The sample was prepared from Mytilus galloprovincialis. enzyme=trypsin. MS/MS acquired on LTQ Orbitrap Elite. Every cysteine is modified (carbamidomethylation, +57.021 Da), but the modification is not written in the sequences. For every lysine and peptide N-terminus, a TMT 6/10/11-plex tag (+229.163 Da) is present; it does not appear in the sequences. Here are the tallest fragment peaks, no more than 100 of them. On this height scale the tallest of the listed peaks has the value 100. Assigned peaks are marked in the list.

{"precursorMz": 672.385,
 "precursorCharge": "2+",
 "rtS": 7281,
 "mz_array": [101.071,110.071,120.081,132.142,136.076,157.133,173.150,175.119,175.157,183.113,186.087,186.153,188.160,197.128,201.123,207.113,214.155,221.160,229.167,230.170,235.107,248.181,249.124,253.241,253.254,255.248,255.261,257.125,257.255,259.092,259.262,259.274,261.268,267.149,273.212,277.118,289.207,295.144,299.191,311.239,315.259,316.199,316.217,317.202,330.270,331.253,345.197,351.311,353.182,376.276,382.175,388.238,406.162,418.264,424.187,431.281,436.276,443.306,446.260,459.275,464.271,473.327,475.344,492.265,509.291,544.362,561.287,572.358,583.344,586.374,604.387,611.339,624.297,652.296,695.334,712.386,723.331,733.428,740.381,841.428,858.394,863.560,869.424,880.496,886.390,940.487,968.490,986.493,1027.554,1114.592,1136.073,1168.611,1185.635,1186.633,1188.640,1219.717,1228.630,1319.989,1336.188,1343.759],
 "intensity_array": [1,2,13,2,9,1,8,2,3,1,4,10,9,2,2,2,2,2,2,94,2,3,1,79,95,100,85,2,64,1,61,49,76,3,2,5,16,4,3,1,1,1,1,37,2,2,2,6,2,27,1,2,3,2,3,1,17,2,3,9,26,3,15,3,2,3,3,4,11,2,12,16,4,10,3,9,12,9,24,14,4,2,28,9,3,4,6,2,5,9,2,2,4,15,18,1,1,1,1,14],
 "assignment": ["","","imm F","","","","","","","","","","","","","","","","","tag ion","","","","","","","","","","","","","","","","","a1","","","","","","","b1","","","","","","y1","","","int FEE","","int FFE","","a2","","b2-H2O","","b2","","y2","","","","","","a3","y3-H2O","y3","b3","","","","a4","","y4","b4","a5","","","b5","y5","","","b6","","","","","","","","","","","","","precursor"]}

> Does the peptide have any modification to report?
No, none to report.

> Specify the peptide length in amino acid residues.
7 residues.

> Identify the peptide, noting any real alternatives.
SFFEEVK
Confidence: almost certain

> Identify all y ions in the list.
y1, y2, y3, y4 and y5.

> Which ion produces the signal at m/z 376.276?
m/z 376.276 corresponds to y1, i.e. the last residue (K), charge 1+.

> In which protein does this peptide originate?
Nicalin (MGAL_10B066072, A0A8B6BPE2), residues 353 to 359.

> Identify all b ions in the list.
b1, b2, b3, b4, b5 and b6.